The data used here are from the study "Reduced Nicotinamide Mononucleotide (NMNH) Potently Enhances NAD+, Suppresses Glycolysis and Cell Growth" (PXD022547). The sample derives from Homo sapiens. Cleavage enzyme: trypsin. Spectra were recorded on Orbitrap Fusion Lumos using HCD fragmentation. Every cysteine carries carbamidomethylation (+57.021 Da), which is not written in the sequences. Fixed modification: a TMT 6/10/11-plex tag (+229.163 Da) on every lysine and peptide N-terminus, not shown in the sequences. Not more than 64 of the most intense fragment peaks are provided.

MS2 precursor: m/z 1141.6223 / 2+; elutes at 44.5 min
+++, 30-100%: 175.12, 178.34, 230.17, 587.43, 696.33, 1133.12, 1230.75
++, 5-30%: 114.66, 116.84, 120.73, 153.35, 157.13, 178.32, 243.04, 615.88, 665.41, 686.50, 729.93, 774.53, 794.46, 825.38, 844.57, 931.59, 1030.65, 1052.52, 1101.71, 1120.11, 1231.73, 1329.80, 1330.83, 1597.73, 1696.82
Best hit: KVSASVAEVQEQYTER 99%
PTMs: only the fixed ones | Chemical formula: C93[13C]8H166N24[15N]2O33 | Calculated monoisotopic mass: 2281.2320 Da | Species: Homo sapiens | Precursor neutral mass: 2281.230 Da | Residues the ladder does not order: S3-A4, Q12-E15
Peak labels: 1133.12: parent-NH3++, 587.43: b1, 230.17: whole tag, 175.12: y1, 1230.75: b8, 696.33: y5, 686.50: b2, 615.88: b8++, 1052.52: y8, 844.57: b4, 1030.65: b6, 665.41: b9++, 1329.80: b9, 1101.71: b7, 931.59: b5, 825.38: y6